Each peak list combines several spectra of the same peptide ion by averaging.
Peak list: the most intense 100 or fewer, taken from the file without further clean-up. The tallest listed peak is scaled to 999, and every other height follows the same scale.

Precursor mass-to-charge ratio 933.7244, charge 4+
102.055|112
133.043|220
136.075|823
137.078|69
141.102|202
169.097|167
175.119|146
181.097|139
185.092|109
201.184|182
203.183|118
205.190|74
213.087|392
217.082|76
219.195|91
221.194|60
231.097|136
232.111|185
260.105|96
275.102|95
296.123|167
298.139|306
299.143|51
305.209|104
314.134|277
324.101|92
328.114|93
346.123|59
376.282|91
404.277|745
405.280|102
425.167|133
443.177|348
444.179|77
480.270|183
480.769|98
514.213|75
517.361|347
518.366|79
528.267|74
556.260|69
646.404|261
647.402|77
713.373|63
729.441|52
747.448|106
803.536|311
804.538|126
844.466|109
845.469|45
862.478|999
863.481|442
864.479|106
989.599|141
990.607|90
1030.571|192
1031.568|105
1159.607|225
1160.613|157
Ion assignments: 175.119 -> y(1) +R, 803.536 -> y(4) +PVK(itraq8), 989.599 -> y(6) +GE, 713.373 -> y(9)²⁺ +FC(cam)E, 404.277 -> b(1) +(itraq8)-V, 517.361 -> b(2) +I, 646.404 -> b(3) +E, 747.448 -> b(4) +T, 862.478 -> b(5) +D, 1030.571 -> b(7) +PA, 1159.607 -> b(8) +E, 729.441 -> b(4)-H2O, 844.466 -> b(5)-H2O, 376.282 -> a(1), 141.102 -> int. PA-CO, 169.097 -> int. PA, 185.092 -> int. DP-CO, 213.087 -> int. DP, 217.082 -> int. TD, 231.097 -> int. ET, 232.111 -> int. C(cam)V-CO, 260.105 -> int. C(cam)V, 296.123 -> int. TDP-H2O, 298.139 -> int. PAE, 314.134 -> int. TDP, 324.101 -> int. YC(cam), 328.114 -> int. ETD-H2O, 346.123 -> int. ETD, 443.177 -> int. ETDP, 556.260 -> int. PDTEI, 102.055 -> immonium E, 133.043 -> immonium C(cam), 136.075 -> immonium Y, 305.209 -> cleaved tag, 137.078 -> immonium Y isotope, 299.143 -> int. PAE isotope, 405.280 -> b(1) isotope, 444.179 -> int. ETDP isotope, 518.366 -> b(2) isotope, 647.402 -> b(3) isotope, 804.538 -> y(4) isotope, 845.469 -> b(5)-H2O isotope, 863.481 -> b(5) isotope, 864.479 -> b(5) 2nd isotope, 990.607 -> y(6) isotope, 1031.568 -> b(7) isotope, 1160.613 -> b(8) isotope
Hits:
1. (itraq8)-VIETDPAEYC(cam)VVAPDTEIFC(cam)EGEPVK(itraq8)R (90%)
Elemental formula: C150[13C]14H259N39[15N]2O53S2
Explained intensity: 88%
Cleavages seen: 11 of 26

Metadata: Taxon: Arabidopsis thaliana. Dissociation method: HCD.